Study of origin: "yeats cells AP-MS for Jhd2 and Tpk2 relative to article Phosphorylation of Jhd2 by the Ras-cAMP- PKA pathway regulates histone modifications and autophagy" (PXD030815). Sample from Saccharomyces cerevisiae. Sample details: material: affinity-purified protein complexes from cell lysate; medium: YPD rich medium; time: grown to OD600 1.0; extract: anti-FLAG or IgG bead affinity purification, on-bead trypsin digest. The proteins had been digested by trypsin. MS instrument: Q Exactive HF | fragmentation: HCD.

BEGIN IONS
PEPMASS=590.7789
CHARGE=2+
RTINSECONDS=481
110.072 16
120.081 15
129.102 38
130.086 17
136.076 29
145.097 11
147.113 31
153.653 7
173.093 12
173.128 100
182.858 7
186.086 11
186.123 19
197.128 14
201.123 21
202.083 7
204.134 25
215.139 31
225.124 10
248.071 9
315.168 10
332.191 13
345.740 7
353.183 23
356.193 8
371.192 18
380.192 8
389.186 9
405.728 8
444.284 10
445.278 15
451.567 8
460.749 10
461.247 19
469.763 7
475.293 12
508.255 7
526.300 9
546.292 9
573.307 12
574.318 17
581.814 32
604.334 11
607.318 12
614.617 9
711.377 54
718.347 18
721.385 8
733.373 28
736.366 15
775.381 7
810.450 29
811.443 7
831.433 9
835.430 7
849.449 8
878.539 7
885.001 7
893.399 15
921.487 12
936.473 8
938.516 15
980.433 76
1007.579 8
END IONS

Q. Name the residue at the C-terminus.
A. K, lysine.

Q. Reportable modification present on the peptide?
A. Yes, it bears carbamidomethylation on C4.

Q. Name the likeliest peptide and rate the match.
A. SISC[Carbamidomethyl]EESQIK, probability 99%

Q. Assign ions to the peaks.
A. [(173.128, "a2"), (980.433, "y8"), (129.102, "y1-18"), (147.113, "y1"), (733.373, "y6"), (201.123, "b2"), (130.086, "y1-17"), (893.399, "y7"), (475.293, "y4"), (604.334, "y5")]

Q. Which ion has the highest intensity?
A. m/z 173.128 is identified as a2, representing the first 2 residues (SI), charge 1+, minus CO.

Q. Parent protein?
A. UV excision repair protein RAD23 (RAD23, P32628), residues 34 to 43.

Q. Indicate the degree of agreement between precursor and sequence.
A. The calculated m/z is 590.7794, so the error is -0.8 ppm.

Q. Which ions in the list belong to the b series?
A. b2.